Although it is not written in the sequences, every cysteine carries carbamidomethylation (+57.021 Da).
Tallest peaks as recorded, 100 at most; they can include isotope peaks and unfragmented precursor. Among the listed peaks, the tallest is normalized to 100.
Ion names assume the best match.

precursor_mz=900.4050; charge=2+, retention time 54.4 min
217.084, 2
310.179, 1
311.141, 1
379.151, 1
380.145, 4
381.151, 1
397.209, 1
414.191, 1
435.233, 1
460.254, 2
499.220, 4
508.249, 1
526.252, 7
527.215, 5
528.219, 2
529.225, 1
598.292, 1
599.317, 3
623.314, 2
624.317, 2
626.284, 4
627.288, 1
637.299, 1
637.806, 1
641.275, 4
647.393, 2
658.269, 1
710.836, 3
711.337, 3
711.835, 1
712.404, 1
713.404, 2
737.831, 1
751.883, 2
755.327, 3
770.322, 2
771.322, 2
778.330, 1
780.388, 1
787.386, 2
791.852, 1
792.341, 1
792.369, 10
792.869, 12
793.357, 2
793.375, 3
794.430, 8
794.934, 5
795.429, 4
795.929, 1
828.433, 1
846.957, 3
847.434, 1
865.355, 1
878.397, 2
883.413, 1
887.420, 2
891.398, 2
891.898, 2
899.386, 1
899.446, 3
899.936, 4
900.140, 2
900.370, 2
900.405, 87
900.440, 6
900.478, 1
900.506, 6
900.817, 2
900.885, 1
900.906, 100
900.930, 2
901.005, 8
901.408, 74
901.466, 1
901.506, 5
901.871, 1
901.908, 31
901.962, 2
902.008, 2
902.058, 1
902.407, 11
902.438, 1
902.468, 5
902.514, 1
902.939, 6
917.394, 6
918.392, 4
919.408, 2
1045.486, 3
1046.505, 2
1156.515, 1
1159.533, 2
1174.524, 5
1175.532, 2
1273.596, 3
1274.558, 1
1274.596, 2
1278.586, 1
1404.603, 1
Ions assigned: 217.084: b2; 310.179: y2; 311.141: int. YF; 380.145: b3; 381.151: b3+i; 397.209: y3; 499.220: a4; 526.252: y4; 527.215: b4; 528.219: b4+i; 598.292: a5; 626.284: b5; 627.288: b5+i; 637.299: y10(2+); 637.806: y10(2+)+i; 641.275: y5; 710.836: y11(2+); 711.337: y11(2+)+i; 711.835: y11(2+)+2i; 755.327: b6; 770.322: y6; 771.322: y6+i; 792.369: y12(2+); 792.869: y12(2+)+i; 793.375: y12(2+)+2i; 883.413: b7; 891.398: parent-18(2+); 891.898: parent-18(2+)+i; 900.405: parent(2+); 917.394: y7; 918.392: y7+i; 1045.486: y8; 1156.515: y9-18; 1159.533: b9; 1174.524: y9; 1175.532: y9+i; 1273.596: y10; 1274.558: b10; 1274.596: y10+i
Top hit: TDYFVEKFEDESYK
Assignment confidence: 99%
PTMs: none; Calculated monoisotopic mass: 1798.7938 Da; Precursor mass error: +0.9 ppm; Intensity explained: 37%; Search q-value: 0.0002; Measured neutral mass: 1798.795 Da; Residues the ladder does not order: T1-D2, Y13-K14

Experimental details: Sample organism: Adineta vaga. Conditions of this sample: material: whole animal soluble protein extract. Protease: trypsin. Acquired on timsTOF Pro.